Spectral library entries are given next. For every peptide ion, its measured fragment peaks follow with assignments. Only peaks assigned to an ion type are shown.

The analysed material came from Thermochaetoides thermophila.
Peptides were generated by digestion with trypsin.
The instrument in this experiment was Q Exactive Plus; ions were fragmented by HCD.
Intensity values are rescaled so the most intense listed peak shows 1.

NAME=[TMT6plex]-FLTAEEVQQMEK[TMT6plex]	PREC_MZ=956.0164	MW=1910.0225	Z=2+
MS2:
[230.169] 1.000 (intact tag), [349.243] 0.201 (a1), [376.274] 0.502 (y1), [377.237] 0.602 (b1), [462.326] 0.095 (a2)
[490.321] 0.444 (b2), [505.317] 0.242 (y2), [563.374] 0.057 (a3), [573.356] 0.042 (b3-H2O), [591.367] 0.330 (b3)
[634.411] 0.057 (a4), [636.357] 0.299 (y3), [644.395] 0.049 (b4-H2O), [662.406] 0.190 (b4), [747.396] 0.055 (y4-NH3)
[763.453] 0.070 (a5), [764.416] 0.281 (y4), [791.449] 0.375 (b5), [875.449] 0.082 (y5-NH3), [892.478] 0.371 (y5)
[902.482] 0.050 (b6-H2O), [920.490] 0.569 (b6), [947.009] 0.286 (p-H2O++), [947.507] 0.401 (p-NH3++), [991.543] 0.290 (y6)
[1019.556] 0.350 (b7), [1102.570] 0.046 (y7-H2O), [1120.584] 0.230 (y7), [1147.619] 0.310 (b8), [1249.627] 0.215 (y8)
[1275.669] 0.188 (b9), [1320.663] 0.276 (y9), [1406.714] 0.087 (b10), [1421.711] 0.341 (y10), [1534.788] 0.255 (y11)
Conf.: 0.99

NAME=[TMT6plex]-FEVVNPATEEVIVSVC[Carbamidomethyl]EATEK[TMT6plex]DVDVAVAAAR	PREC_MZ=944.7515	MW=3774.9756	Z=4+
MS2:
[175.118] 0.058 (y1), [230.169] 0.084 (intact tag), [231.097] 0.061 (internal-TE), [252.133] 0.153 (internal-PAT-H2O), [259.092] 0.107 (internal-EE)
[270.144] 0.070 (internal-PAT), [360.139] 0.129 (internal-TEE), [388.229] 0.035 (y4), [399.187] 0.042 (internal-PATE), [528.228] 0.139 (internal-PATEE)
[558.336] 0.040 (y6), [605.349] 0.121 (b3), [627.296] 0.039 (internal-PATEEV), [657.402] 0.162 (y7), [672.395] 0.090 (y11++)
[704.416] 0.296 (b4), [736.916] 0.072 (y12++), [772.428] 0.060 (y8), [787.437] 0.092 (y13++), [790.459] 0.035 (a5)
[818.459] 1.000 (b5), [822.958] 0.143 (y14++), [871.499] 0.120 (y9), [887.473] 0.041 (y15++), [958.985] 0.040 (y16-NH3++)
[967.494] 0.448 (y16++), [986.546] 0.380 (b7), [1017.028] 0.285 (y17++), [1051.545] 0.047 (y18-H2O++), [1052.037] 0.095 (y18-NH3++)
[1060.543] 0.773 (y18++), [1087.595] 0.130 (b8), [1101.072] 0.035 (y19-H2O++), [1110.077] 0.645 (y19++), [1166.620] 0.500 (y20++)
[1216.153] 0.152 (y21++), [1280.678] 0.091 (y22++), [1345.192] 0.034 (y23++), [1345.683] 0.152 (b10), [1444.741] 0.061 (b11)
Conf.: 0.99

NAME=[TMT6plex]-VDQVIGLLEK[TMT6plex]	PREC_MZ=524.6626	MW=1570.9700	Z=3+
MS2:
[143.118] 0.051 (internal-IG-CO), [171.112] 0.043 (internal-IG), [199.180] 0.031 (internal-LL-CO), [215.139] 0.032 (internal-LE-CO), [227.175] 0.016 (internal-LL)
[230.170] 0.087 (intact tag), [243.133] 0.032 (internal-LE), [244.157] 0.016 (y2-H2O++), [284.196] 0.030 (internal-IGL), [301.243] 0.011 (a1)
[309.704] 0.042 (y3++), [329.238] 0.032 (b1), [376.275] 0.437 (y1), [444.265] 0.137 (b2), [487.307] 0.085 (y2-H2O)
[505.317] 1.000 (y2), [544.328] 0.044 (a3), [572.323] 0.692 (b3), [600.391] 0.016 (y3-H2O), [618.401] 0.578 (y3)
[643.397] 0.163 (a4), [653.382] 0.013 (b4-H2O), [671.391] 0.953 (b4), [731.485] 0.082 (y4), [756.480] 0.024 (a5)
[770.496] 0.020 (y5-H2O), [784.476] 0.161 (b5), [788.507] 0.486 (y5), [841.497] 0.780 (b6), [901.592] 0.054 (y6)
[926.586] 0.041 (a7), [954.581] 0.195 (b7)
Conf.: 0.99